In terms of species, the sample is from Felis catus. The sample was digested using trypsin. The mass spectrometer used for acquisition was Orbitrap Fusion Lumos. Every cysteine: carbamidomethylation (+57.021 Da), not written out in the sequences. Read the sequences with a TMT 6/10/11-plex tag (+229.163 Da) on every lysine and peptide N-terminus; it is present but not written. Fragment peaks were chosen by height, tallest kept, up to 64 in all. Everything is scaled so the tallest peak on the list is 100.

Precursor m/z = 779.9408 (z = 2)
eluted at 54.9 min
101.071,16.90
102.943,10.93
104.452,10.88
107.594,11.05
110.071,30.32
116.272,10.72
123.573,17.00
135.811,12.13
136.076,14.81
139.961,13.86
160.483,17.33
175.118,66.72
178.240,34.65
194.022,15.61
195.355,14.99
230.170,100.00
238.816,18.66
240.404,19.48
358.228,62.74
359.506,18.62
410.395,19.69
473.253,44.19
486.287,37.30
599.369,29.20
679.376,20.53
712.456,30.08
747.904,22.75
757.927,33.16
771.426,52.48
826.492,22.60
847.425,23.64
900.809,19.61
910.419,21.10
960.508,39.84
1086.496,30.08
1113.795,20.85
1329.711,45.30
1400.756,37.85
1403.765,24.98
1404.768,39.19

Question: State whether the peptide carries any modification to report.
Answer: No modification to report.

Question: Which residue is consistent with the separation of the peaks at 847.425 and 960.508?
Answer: The gap is 113.083, which matches leucine or isoleucine (L/I), residue mass 113.084.

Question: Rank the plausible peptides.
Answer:
1. QQLINETSQIR (confidence 0.99)

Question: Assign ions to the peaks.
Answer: 101.071 is Q immonium | 175.118 is y1 | 230.170 is whole tag | 358.228 is b1 | 486.287 is b2 | 599.369 is b3 | 712.456 is b4 | 771.426 is precursor-NH3++ | 826.492 is b5 | 847.425 is y7 | 960.508 is y8

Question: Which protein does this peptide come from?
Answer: Coiled-coil domain containing 90B (CCDC90B, A0ABI7ZD83), residues 153 to 163.

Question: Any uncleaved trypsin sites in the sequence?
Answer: There are none.